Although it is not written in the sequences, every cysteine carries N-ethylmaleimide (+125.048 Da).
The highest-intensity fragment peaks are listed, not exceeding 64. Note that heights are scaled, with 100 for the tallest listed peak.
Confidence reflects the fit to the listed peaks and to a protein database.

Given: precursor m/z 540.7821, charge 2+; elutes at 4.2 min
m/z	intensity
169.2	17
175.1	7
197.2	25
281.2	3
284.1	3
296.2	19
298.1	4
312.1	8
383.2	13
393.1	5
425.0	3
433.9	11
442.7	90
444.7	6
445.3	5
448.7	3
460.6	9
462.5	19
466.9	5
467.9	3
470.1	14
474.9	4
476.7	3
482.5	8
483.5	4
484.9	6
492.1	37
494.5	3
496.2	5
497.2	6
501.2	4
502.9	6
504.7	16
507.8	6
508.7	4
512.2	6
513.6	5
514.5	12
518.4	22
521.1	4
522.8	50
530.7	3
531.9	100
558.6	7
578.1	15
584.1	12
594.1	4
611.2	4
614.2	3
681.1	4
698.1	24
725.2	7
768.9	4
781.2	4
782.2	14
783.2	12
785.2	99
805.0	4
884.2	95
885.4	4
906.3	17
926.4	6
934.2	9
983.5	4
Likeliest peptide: PVVSNNSAHR (0.99)
Theoretical neutral mass: 1079.5472 Da
Explained intensity: 64%
Backbone bonds with an ion: 7 of 9
Cleavage: one end was not made by the enzyme
Order taken from the database: S4-N5, S7-A8
Ion assignments: 169.2 is a2 | 175.1 is y1 | 197.2 is b2 | 296.2 is b3 | 312.1 is y2 | 383.2 is y3 or b4 | 393.1 is y7++ | 442.7 is y8++ | 470.1 is y4 | 492.1 is y9++ | 497.2 is b5 | 531.9 is precursor-H2O++ | 584.1 is y5 | 594.1 is b6-NH3 | 611.2 is b6 | 698.1 is y6 or b7 | 785.2 is y7 | 884.2 is y8 | 885.4 is y8 M+1 | 906.3 is b9 | 983.5 is y9

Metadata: Cleavage enzyme: trypsin. Instrument: Orbitrap Fusion Lumos; fragmentation: CID. MS2 resolution: low (0.5 m/z tolerance).